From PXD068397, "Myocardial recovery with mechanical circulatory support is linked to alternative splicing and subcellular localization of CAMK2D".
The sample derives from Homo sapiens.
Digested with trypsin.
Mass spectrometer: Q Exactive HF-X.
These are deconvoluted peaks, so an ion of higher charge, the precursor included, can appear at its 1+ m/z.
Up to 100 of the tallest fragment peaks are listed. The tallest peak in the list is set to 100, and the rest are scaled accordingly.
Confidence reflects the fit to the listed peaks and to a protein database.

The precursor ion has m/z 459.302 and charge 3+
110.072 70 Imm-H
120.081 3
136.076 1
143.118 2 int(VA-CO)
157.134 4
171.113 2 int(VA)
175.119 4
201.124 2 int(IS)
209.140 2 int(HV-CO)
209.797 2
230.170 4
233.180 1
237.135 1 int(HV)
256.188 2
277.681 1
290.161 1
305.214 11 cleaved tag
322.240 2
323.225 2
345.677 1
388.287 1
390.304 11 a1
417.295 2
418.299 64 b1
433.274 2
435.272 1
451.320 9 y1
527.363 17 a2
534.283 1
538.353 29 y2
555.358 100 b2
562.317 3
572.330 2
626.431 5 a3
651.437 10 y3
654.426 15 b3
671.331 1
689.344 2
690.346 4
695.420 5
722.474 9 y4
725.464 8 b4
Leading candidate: [TMTpro]-IHVAISK[TMTpro], probability 99%
Modified residues: a TMTpro tag on the N-terminus and a TMTpro tag on K7; Chemical formula: C51[13C]14H112N12[15N]4O15; Matched intensity: 87%; Bond coverage: 6 of 6; Source protein: Titin (TTN, Q8WZ42); Location: 10201-10207; Organism: Homo sapiens; Measured neutral mass: 1374.884 Da; Order taken from the database: none